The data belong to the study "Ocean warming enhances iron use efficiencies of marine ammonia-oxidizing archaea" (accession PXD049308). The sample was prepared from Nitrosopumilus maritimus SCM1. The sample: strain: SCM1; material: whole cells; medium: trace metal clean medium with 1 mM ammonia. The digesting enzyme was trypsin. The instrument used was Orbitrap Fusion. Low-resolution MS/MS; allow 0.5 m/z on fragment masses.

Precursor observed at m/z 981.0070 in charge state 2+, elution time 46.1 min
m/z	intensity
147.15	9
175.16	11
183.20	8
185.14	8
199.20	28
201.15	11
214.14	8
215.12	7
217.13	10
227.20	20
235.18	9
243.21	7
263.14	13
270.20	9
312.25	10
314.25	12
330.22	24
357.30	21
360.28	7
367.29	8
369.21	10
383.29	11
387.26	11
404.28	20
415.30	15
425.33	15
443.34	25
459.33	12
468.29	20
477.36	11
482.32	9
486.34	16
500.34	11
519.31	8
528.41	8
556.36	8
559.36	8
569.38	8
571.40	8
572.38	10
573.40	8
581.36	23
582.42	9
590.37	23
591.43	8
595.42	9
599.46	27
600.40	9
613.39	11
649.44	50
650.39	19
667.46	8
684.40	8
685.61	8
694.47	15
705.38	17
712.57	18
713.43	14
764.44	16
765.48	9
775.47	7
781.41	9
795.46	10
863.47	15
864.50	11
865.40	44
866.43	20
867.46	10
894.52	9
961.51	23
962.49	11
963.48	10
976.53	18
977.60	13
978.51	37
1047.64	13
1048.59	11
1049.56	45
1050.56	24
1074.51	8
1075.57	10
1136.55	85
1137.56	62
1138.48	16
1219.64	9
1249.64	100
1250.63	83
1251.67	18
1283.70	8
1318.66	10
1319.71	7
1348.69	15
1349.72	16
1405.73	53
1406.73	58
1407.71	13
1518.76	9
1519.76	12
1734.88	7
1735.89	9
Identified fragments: y1 (175.16), y3 (404.28), y4 (519.31), y5 (590.37), y6 (705.38), y7 (865.40), y8 (978.51), y9 (1049.56), y10 (1136.55), y11 (1249.64), y12 (1348.69), y13 (1405.73), y14 (1518.76), y16 (1734.88), b2 (227.20), b3 (314.25), b4 (443.34), b5 (556.36), b6 (613.39), b7 (712.57), y3-NH3 (387.26), y8-NH3 (961.51), b4-H2O (425.33), b6-H2O (595.42), b7-H2O (694.47), b9-H2O (894.52), a2 (199.20), a4 (415.30), a5 (528.41), a7 (684.40), y5 M+1 (591.43), y7 M+1 (866.43), y8-NH3 M+1 (962.49), y9 M+1 (1050.56), y10 M+1 (1137.56), y11 M+1 (1250.63), y13 M+1 (1406.73), y16 M+1 (1735.89)
Likeliest peptide: ILSELGVLSAIC[Carbamidomethyl]DADTQR
Confidence: high
Elemental formula: C82H141N23O30S; Precursor error: +3.0 ppm; Intensity explained: 56%; Protein: Oxidoreductase domain protein (Nmar_0247, A9A315); Protein positions: 18-35; Organism: Nitrosopumilus maritimus